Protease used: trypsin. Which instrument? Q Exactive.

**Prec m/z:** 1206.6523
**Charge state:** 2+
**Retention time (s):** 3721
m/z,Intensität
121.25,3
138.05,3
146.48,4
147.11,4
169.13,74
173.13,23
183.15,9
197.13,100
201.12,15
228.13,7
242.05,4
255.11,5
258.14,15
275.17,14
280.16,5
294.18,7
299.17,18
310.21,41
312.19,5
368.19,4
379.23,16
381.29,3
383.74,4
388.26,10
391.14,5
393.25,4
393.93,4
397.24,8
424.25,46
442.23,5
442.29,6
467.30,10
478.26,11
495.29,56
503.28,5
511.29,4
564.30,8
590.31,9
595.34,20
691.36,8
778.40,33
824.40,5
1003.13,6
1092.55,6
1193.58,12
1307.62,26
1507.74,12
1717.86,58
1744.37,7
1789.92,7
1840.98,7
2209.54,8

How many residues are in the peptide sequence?
23 amino acid residues.

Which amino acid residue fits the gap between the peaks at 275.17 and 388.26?
The spacing of 113.09 matches leucine or isoleucine (L/I), whose residue mass is 113.08.

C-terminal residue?
Residue: lysine (K).

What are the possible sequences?
SIPVLNAPITVNTNTVSTSDIQK [confident]

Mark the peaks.
1717.86 -> y16+; 495.29 -> internal PVLNA; 424.25 -> internal PVLN; 310.21 -> internal IPV; 778.40 -> y7+; 1307.62 -> y12+; 173.13 -> a2+; 299.17 -> internal LNA; 379.23 -> b4-H2O+; 258.14 -> y2-NH3+; 201.12 -> b2+; 275.17 -> y2+; 1193.58 -> y11+; 1507.74 -> y14+; 388.26 -> y3+; 590.31 -> y5+; 691.36 -> y6+; 397.24 -> b4+; 294.18 -> internal PIT-H2O; 1092.55 -> y10+; 503.28 -> y4+; 280.16 -> b3-H2O+; 312.19 -> internal PIT; 391.14 -> internal STSD; 147.11 -> y1+

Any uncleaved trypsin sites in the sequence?
It has none.